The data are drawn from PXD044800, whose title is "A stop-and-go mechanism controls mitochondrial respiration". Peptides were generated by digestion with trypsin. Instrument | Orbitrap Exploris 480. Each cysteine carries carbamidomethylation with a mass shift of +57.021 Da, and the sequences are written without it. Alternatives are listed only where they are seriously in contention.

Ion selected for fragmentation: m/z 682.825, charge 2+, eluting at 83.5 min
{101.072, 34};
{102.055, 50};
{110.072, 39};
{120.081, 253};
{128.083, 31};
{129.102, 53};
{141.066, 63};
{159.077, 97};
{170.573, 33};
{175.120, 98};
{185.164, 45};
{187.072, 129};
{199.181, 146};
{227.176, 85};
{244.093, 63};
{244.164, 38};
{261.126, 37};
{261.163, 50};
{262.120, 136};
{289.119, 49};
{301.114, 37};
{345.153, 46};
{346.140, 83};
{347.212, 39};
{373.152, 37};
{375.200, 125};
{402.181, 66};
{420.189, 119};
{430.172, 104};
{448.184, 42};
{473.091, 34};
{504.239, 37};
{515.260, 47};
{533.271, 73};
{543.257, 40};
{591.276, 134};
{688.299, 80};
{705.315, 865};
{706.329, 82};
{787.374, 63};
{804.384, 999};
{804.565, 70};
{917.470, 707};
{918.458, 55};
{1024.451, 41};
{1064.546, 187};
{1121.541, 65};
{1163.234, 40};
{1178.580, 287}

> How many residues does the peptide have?
Its length is 13 residues.

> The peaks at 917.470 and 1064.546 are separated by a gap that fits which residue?
The match is phenylalanine (F): gap 147.076, residue mass 147.068.

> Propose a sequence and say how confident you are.
#1 GEGGFLLNSEGER (99%)

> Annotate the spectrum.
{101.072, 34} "?";
{102.055, 50} "imm. E";
{110.072, 39} "?";
{120.081, 253} "imm. F";
{128.083, 31} "?";
{129.102, 53} "?";
{141.066, 63} "?";
{159.077, 97} "a2";
{170.573, 33} "?";
{175.120, 98} "y1";
{185.164, 45} "?";
{187.072, 129} "b2";
{199.181, 146} "internal LL-CO";
{227.176, 85} "internal LL";
{244.093, 63} "b3";
{244.164, 38} "?";
{261.126, 37} "?";
{261.163, 50} "internal FL";
{262.120, 136} "internal GGF";
{289.119, 49} "?";
{301.114, 37} "b4";
{345.153, 46} "?";
{346.140, 83} "?";
{347.212, 39} "?";
{373.152, 37} "?";
{375.200, 125} "?";
{402.181, 66} "?";
{420.189, 119} "a5";
{430.172, 104} "b5-H2O";
{448.184, 42} "b5";
{473.091, 34} "?";
{504.239, 37} "?";
{515.260, 47} "?";
{533.271, 73} "?";
{543.257, 40} "b6-H2O";
{591.276, 134} "?";
{688.299, 80} "?";
{705.315, 865} "?";
{706.329, 82} "?";
{787.374, 63} "?";
{804.384, 999} "y7";
{804.565, 70} "?";
{917.470, 707} "y8";
{918.458, 55} "?";
{1024.451, 41} "?";
{1064.546, 187} "y9";
{1121.541, 65} "?";
{1163.234, 40} "?";
{1178.580, 287} "y11"

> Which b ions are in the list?
b2, b3, b4 and b5.

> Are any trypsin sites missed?
None present.